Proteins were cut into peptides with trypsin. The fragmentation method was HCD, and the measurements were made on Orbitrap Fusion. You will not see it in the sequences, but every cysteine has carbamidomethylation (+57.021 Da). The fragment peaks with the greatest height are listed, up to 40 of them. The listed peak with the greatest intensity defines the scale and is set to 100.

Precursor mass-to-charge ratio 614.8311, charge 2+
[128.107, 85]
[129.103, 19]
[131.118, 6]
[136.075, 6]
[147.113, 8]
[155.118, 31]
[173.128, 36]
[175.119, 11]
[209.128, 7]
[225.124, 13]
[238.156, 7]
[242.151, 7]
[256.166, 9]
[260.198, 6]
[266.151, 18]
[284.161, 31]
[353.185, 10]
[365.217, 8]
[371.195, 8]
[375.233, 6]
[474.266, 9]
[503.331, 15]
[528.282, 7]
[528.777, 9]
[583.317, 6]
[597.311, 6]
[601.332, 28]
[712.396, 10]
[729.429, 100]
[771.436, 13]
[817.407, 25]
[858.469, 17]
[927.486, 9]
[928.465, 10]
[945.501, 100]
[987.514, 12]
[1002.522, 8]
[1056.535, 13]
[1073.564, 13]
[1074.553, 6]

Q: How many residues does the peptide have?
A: 10 residues in total.

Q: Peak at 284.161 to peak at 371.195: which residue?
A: Gap: 87.034 | Match: serine (S) | Residue mass: 87.032

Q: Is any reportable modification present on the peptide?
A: Yes. Reportable: acetylation on the N-terminus.

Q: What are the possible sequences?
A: [Acetyl]-LQSEPESIRK - probable, 85%

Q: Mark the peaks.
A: 147.113: y1 +K; 503.331: y4 +SIR; 729.429: y6 +PE; 365.217: y6++; 858.469: y7 +E; 945.501: y8 +S; 1073.564: y9 +Q; 284.161: b2 +[Acetyl]-LQ; 371.195: b3 +S; 129.103: y1-H2O; 712.396: y6-NH3; 927.486: y8-H2O; 1056.535: y9-NH3; 528.282: y9-H2O++; 266.151: b2-H2O; 353.185: b3-H2O; 128.107: a1; 256.166: a2; 583.317: int(PESIR)

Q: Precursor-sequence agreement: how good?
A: That is an error of +1.4 ppm, since the calculated m/z is 614.8302.

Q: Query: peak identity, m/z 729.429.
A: The annotation at m/z 729.429 is y6, which stands for the last 6 residues (PESIRK), charge 1+.

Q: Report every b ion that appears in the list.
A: b2 and b3.

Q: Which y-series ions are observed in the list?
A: y1, y4, y6, y7, y8 and y9.